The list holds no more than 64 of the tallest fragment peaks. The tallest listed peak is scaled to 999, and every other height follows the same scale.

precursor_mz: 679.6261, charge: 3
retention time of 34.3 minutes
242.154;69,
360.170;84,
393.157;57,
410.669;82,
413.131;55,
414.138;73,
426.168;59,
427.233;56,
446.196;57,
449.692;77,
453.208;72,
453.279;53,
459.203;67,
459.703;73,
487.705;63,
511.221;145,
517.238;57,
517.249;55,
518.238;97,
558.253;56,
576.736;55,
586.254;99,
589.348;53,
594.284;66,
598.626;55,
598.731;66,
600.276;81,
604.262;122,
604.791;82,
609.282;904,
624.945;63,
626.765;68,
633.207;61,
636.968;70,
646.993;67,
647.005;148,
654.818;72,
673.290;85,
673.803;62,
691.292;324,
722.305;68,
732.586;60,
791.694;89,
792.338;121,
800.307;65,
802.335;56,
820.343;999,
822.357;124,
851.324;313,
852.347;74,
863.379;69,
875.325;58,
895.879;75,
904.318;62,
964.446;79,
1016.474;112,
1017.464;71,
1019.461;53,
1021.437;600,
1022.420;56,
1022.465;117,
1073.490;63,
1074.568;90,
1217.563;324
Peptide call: RSDSASSEPVGIY[Phospho]QGFEK
Estimated confidence: very high, 99%
Lower-ranked matches: none
Chemical formula: C84H130N23O34P
Precursor mass error: -15.9 ppm
Cleavages seen: 9 of 17
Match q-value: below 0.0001
From protein: Protein kinase C delta type (PRKCD, Q05655)
Protein's organism: Homo sapiens
Measured neutral mass: 2035.856 Da
Residues the ladder does not order: R1-S4, Y13-K18
Assigned peaks:
242.154;69 = ?,
360.170;84 = ?,
393.157;57 = ?,
410.669;82 = b8^2,
413.131;55 = ?,
414.138;73 = internal-GIY[Phospho],
426.168;59 = y6^2,
427.233;56 = ?,
446.196;57 = b4,
449.692;77 = ?,
453.208;72 = ?,
453.279;53 = ?,
459.203;67 = b9^2,
459.703;73 = b9^2 iso1,
487.705;63 = ?,
511.221;145 = y8^2,
517.238;57 = b5,
517.249;55 = ?,
518.238;97 = ?,
558.253;56 = ?,
576.736;55 = ?,
586.254;99 = b6-H2O,
589.348;53 = ?,
594.284;66 = ?,
598.626;55 = ?,
598.731;66 = ?,
600.276;81 = y10-H2O^2,
604.262;122 = b6,
604.791;82 = ?,
609.282;904 = y10^2,
624.945;63 = ?,
626.765;68 = ?,
633.207;61 = ?,
636.968;70 = ?,
646.993;67 = ?,
647.005;148 = ?,
654.818;72 = ?,
673.290;85 = b7-H2O,
673.803;62 = y11^2,
691.292;324 = b7,
722.305;68 = ?,
732.586;60 = ?,
791.694;89 = ?,
792.338;121 = ?,
800.307;65 = ?,
802.335;56 = b8-H2O,
820.343;999 = b8,
822.357;124 = ?,
851.324;313 = y6,
852.347;74 = ?,
863.379;69 = ?,
875.325;58 = ?,
895.879;75 = ?,
904.318;62 = ?,
964.446;79 = ?,
1016.474;112 = b10,
1017.464;71 = ?,
1019.461;53 = ?,
1021.437;600 = y8,
1022.420;56 = ?,
1022.465;117 = ?,
1073.490;63 = b11,
1074.568;90 = ?,
1217.563;324 = y10

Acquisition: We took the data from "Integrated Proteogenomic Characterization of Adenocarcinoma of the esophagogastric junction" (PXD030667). The sample under study is from Homo sapiens. The digesting enzyme was trypsin. The mass spectrometer used for acquisition was autoflex.